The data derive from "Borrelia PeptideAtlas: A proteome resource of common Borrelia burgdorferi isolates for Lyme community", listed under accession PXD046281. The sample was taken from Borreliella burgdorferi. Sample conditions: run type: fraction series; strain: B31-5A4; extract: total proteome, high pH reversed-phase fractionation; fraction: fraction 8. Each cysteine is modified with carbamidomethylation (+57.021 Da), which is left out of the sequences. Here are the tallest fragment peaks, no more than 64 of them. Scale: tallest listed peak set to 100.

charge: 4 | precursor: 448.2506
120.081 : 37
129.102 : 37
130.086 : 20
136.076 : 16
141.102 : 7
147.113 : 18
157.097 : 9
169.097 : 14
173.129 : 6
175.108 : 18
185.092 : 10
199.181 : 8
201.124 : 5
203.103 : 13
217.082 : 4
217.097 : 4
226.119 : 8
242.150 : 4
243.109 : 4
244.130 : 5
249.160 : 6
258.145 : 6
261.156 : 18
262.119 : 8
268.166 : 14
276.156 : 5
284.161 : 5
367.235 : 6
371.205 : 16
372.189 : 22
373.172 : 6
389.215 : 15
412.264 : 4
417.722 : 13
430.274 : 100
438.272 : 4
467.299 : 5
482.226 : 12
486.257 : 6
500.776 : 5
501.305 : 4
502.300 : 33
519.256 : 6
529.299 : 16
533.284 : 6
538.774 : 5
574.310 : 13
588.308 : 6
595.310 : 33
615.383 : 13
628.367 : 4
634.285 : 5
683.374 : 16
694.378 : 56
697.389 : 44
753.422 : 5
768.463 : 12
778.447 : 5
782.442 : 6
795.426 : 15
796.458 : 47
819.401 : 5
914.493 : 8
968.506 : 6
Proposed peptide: FNKEN(+0.98)GKLSGVLIQNK
Reliability: 85%
Other contenders: FN(+0.98)KENGKLSGVLIQNK 15%
The peaks do not settle the modification site.
PTMs: deamidation on N5
Calculated mass: 1788.9734 Da
Share of listed intensity explained: 32%
Measured neutral mass: 1788.973 Da
Marked peaks, taking the likeliest candidate:
120.081 : 37 = immonium F
129.102 : 37 = y1-H2O
130.086 : 20 = y1-NH3
136.076 : 16 = unknown
141.102 : 7 = unknown
147.113 : 18 = y1
157.097 : 9 = unknown
169.097 : 14 = unknown
173.129 : 6 = unknown
175.108 : 18 = unknown
185.092 : 10 = unknown
199.181 : 8 = unknown
201.124 : 5 = unknown
203.103 : 13 = unknown
217.082 : 4 = unknown
217.097 : 4 = unknown
226.119 : 8 = unknown
242.150 : 4 = unknown
243.109 : 4 = unknown
244.130 : 5 = y2-NH3
249.160 : 6 = unknown
258.145 : 6 = internal LSG
261.156 : 18 = y2
262.119 : 8 = b2
268.166 : 14 = unknown
276.156 : 5 = unknown
284.161 : 5 = unknown
367.235 : 6 = y10^3
371.205 : 16 = y3-H2O
372.189 : 22 = internal NKE
373.172 : 6 = internal KEN(+0.98)
389.215 : 15 = y3
412.264 : 4 = unknown
417.722 : 13 = unknown
430.274 : 100 = unknown
438.272 : 4 = unknown
467.299 : 5 = unknown
482.226 : 12 = unknown
486.257 : 6 = unknown
500.776 : 5 = unknown
501.305 : 4 = unknown
502.300 : 33 = y4
519.256 : 6 = b4
529.299 : 16 = unknown
533.284 : 6 = unknown
538.774 : 5 = b10^2
574.310 : 13 = unknown
588.308 : 6 = b11^2
595.310 : 33 = unknown
615.383 : 13 = y5
628.367 : 4 = unknown
634.285 : 5 = b5
683.374 : 16 = unknown
694.378 : 56 = unknown
697.389 : 44 = unknown
753.422 : 5 = unknown
768.463 : 12 = unknown
778.447 : 5 = unknown
782.442 : 6 = unknown
795.426 : 15 = unknown
796.458 : 47 = unknown
819.401 : 5 = b7
914.493 : 8 = unknown
968.506 : 6 = unknown